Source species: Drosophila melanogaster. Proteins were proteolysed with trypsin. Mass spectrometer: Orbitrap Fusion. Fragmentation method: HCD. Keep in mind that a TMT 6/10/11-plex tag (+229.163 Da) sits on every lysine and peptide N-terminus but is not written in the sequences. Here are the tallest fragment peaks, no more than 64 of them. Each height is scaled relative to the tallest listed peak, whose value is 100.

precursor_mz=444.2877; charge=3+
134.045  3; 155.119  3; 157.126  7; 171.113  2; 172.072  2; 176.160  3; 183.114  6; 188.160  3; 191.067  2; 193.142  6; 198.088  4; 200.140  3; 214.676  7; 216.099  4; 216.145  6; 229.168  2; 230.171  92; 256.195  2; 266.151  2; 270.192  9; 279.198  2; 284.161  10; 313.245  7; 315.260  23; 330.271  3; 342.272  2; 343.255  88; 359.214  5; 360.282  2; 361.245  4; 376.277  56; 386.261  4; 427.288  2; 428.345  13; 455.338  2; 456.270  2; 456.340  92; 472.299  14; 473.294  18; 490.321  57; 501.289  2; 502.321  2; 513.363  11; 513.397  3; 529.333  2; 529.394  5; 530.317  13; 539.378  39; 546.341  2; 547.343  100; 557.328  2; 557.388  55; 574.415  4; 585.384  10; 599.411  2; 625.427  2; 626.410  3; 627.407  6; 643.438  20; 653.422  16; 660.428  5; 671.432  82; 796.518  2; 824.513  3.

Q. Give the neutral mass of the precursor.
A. 1329.841 Da [(m/z − 1.00728) × 3].

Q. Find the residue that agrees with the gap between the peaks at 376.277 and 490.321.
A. Spacing 114.044 -> asparagine (N), residue mass 114.043.

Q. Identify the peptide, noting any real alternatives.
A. LITNLGNK
Reliability: confident, 99%

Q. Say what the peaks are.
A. y3 = 547.343, cleaved tag = 230.171, b2 = 456.340, b1 = 343.255, b4 = 671.432, y2 = 490.321, y1 = 376.277, b3 = 557.388, b3-H2O = 539.378, a1 = 315.260, a4 = 643.438, y2-NH3 = 473.294, b4-H2O = 653.422, y3-NH3 = 530.317, a2 = 428.345, y4 = 660.428, a3 = 529.394, internal TN-H2O = 198.088, internal TN = 216.099, b6-NH3 = 824.513, internal GN = 172.072, y3-H2O = 529.333, internal LG = 171.113

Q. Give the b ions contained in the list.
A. b1, b2, b3 and b4.

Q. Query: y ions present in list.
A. y1, y2, y3 and y4.

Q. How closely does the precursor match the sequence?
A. Using the theoretical m/z of 444.2868, one obtains an error of +2.0 ppm.

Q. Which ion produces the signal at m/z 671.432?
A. The signal at m/z 671.432 corresponds to b4, namely the first 4 residues (LITN), charge 1+.